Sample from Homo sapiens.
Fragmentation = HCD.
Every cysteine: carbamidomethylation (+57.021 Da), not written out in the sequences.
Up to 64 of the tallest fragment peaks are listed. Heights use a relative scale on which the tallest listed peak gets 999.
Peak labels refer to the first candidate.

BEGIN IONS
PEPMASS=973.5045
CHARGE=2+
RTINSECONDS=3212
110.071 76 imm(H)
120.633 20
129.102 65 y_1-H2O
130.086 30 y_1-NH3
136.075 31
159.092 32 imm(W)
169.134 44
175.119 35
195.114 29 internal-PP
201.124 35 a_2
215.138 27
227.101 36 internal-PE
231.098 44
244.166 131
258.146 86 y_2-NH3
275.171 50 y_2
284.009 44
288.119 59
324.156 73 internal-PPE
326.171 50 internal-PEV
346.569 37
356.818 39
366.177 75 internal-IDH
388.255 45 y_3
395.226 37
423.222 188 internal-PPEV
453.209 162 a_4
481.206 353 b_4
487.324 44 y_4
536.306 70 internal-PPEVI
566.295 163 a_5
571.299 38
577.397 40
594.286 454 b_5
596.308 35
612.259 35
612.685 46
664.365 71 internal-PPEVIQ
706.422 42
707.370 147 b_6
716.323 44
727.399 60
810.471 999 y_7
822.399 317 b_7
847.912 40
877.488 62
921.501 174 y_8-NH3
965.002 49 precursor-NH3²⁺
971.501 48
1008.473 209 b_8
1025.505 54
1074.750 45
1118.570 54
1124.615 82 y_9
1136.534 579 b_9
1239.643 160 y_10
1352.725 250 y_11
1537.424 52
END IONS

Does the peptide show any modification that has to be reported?
None.

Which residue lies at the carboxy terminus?
K, lysine.

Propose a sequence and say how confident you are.
DIDHILDWQPPEVIQK (very high)